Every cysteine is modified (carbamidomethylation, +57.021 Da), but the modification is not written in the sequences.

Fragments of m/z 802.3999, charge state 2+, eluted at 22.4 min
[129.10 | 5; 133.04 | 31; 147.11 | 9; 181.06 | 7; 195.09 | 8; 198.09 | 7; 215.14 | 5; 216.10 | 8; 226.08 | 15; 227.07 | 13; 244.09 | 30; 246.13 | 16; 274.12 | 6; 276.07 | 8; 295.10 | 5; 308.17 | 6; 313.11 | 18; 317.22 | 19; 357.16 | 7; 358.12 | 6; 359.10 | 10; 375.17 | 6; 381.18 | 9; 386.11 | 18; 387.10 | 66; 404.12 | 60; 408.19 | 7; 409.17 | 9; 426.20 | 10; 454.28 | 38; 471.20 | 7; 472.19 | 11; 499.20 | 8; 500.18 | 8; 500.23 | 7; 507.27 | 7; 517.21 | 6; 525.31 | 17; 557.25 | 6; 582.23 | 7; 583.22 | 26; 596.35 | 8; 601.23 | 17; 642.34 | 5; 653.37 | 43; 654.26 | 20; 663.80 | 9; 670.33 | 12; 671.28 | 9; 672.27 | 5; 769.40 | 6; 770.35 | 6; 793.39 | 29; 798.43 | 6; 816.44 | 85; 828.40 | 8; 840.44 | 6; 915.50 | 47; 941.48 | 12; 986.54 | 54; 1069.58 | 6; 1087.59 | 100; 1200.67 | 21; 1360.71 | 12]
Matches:
  QDCITAVYGAAHGIK (99%)
Modifications: only the fixed ones | Precursor mass error: +1.8 ppm | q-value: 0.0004 | Taxon: Acetivibrio thermocellus
What each peak is:
129.10,y1-18
133.04,C(cam) immonium
147.11,y1
195.09,internal HG
215.14,internal IT
216.10,a2
226.08,b2-18
227.07,b2-17
244.09,b2
246.13,internal CI-28
274.12,internal CI
276.07,internal DC
308.17,internal HGI
317.22,y3
357.16,internal CIT-18
375.17,internal CIT
386.11,b3-18
387.10,b3-17
404.12,b3
454.28,y4
499.20,b4-18
500.18,b4-17
517.21,b4
525.31,y5
596.35,y6
601.23,b5-17
653.37,y7
663.80,b13-18^2
671.28,b6-18
672.27,b6-17
770.35,b7-18
793.39,precursor-18^2
816.44,y8
915.50,y9
986.54,y10
1069.58,y11-18
1087.59,y11
1200.67,y12
1360.71,y13

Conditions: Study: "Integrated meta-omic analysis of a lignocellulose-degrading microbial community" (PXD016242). Experimental condition: organism: SEM1b microbial consortium (Ruminiclostridium thermocellum, Coprothermobacter proteolyticus, Methanothermobacter thermautotrophicus and others); material: cells from culture; medium: spruce cellulose medium; time: 38 h. The proteins had been digested by trypsin. For these measurements the instrument was Q Exactive and fragmentation was done by HCD.